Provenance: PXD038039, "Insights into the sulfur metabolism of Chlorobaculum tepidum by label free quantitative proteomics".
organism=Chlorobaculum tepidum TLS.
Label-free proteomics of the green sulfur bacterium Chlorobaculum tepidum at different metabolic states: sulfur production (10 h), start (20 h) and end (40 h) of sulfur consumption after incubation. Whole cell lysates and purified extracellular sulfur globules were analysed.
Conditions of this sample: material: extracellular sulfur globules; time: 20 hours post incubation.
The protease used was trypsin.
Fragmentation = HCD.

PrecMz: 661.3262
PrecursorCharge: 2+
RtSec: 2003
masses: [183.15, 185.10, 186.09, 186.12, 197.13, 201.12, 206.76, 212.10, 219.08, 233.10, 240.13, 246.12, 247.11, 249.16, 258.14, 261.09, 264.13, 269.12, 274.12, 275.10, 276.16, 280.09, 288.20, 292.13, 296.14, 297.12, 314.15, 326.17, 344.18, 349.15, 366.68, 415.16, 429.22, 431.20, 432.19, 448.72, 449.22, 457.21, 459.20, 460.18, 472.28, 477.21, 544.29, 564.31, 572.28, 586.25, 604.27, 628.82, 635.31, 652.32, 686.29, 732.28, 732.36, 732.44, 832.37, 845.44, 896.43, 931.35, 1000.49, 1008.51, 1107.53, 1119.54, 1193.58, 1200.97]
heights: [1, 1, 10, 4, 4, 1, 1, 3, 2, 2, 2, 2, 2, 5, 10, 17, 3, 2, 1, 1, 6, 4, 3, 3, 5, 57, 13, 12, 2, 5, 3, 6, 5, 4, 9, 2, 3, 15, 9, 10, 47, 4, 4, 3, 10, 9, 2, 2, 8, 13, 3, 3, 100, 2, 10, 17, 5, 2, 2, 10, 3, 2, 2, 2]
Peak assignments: 276.16 is y2+ +EK, 472.28 is y4+ +PV, 635.31 is y5+ +M[Dioxidation], 732.36 is y6+ +P, 366.68 is y6++, 845.44 is y7+ +I, 1008.51 is y8+ +Y, 1193.58 is y10+ +GQ, 186.09 is b2+ +QG, 314.15 is b3+ +Q, 477.21 is b4+ +Y, 258.14 is y2-H2O+, 1119.54 is y9-NH3+, 296.14 is b3-H2O+, 297.12 is b3-NH3+, 459.20 is b4-H2O+, 460.18 is b4-NH3+, 572.28 is b5-H2O+, 832.37 is b7-H2O+, 449.22 is a4+, 652.32 is prec-H2O++, 197.13 is int(PV), 233.10 is int(PM[Dioxidation]-CO), 261.09 is int(PM[Dioxidation]), 264.13 is int(QY-CO), 292.13 is int(QY), 326.17 is int(PVE), 349.15 is int(GQY), 457.21 is int(PM[Dioxidation]PV), 586.25 is int(PM[Dioxidation]PVE)
Plausible peptides:
1) QGQYIPM[Dioxidation]PVEK, 0.90
Error: -0.4 ppm
Intensity explained: 81%
Cleavages seen: 8 of 10
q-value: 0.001
From protein: ATP synthase subunit alpha (atpA, Q8KAW8)
Location: 442-452
Taxon: Chlorobaculum tepidum
Precursor neutral mass: 1320.638 Da
Order not fixed by the main ion series: P8-V9, E10-K11